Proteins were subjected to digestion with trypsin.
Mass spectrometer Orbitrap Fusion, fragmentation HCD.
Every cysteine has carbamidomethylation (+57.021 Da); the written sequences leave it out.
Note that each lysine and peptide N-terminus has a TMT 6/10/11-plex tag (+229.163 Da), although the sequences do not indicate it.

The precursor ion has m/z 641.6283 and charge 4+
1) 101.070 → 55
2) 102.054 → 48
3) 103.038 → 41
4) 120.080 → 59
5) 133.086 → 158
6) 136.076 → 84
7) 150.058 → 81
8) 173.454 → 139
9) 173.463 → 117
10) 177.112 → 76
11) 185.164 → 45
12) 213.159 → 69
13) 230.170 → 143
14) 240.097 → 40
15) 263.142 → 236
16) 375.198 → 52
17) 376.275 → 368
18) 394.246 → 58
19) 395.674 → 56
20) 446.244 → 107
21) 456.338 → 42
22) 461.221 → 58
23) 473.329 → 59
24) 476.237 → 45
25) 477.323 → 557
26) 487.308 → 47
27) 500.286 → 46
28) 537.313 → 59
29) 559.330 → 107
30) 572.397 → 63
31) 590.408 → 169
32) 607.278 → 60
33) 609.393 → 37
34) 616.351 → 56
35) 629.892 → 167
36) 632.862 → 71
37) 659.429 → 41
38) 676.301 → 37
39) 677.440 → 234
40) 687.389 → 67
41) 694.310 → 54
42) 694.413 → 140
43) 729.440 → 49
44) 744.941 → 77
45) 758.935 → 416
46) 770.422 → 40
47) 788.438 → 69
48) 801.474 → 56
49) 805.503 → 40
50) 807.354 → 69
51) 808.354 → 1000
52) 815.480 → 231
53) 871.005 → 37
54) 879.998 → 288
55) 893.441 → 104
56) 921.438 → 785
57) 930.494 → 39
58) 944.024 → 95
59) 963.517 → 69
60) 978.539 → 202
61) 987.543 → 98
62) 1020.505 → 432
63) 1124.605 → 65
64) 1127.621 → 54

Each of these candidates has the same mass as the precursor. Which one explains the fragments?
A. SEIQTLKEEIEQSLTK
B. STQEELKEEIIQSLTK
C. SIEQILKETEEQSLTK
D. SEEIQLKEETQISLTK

Option: A; peptide: SEIQTLKEEIEQSLTK. How many b and y ions does each candidate match? 16 for A, 8 for B, 11 for C and 7 for D.

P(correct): 99%
Marked peaks: y2 = 477.323, b9++ = 758.935, y1 = 376.275, b11++ = 879.998, y4 = 677.440, b10++ = 815.480, b13-H2O++ = 978.539, y3 = 590.408, b7++ = 629.892, tag ion = 230.170, b8++ = 694.413, b2 = 446.244, b3 = 559.330, b13++ = 987.543, b12++ = 944.024, b5 = 788.438, b4 = 687.389, y3-H2O = 572.397, y5-H2O++ = 394.246, internal KEE = 616.351, imm(Q) = 101.070, imm(E) = 102.054, internal KE = 487.308, y4-H2O = 659.429, b5-H2O = 770.422, y5 = 805.503